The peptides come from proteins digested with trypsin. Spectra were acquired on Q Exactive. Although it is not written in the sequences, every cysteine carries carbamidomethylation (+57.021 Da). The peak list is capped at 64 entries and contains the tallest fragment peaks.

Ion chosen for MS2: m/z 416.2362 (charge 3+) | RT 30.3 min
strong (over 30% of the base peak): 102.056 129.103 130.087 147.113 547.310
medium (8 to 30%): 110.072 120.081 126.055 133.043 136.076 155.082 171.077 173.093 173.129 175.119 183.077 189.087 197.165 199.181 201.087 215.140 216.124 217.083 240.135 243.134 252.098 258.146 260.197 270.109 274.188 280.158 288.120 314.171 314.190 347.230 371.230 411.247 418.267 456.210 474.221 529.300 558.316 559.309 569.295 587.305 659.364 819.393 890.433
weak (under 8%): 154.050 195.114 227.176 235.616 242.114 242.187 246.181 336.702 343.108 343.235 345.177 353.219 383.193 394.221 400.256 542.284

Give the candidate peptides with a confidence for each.
SEKELLEASLK
Posterior probability: 0.99

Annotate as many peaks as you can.
m/z 147.11: y1
m/z 260.20: y2
m/z 347.23: y3
m/z 418.27: y4
m/z 547.31: y5
m/z 217.08: b2
m/z 345.18: b3
m/z 173.09: b3++
m/z 474.22: b4
m/z 587.31: b5
m/z 129.10: y1-H2O
m/z 130.09: y1-NH3
m/z 242.19: y2-H2O
m/z 400.26: y4-H2O
m/z 529.30: y5-H2O
m/z 456.21: b4-H2O
m/z 569.30: b5-H2O
m/z 542.28: b10-NH3++
m/z 189.09: a2
m/z 559.31: a5
m/z 270.11: internal-EAS-H2O
m/z 288.12: internal-EAS
m/z 314.17: internal-LEA
m/z 353.22: internal-KEL-H2O
m/z 371.23: internal-KEL
m/z 102.06: Imm-E

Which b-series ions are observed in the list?
b2, b3, b4 and b5.

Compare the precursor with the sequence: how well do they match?
The deviation from the calculated m/z of 416.2345 is +4.1 ppm.

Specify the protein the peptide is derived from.
Carboxylic ester hydrolase (LOC100050685, A0A9L0SFT5), residues 290 to 300.

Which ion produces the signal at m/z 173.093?
The m/z 173.093 peak is b3++, meaning the first 3 residues (SEK), charge 2+.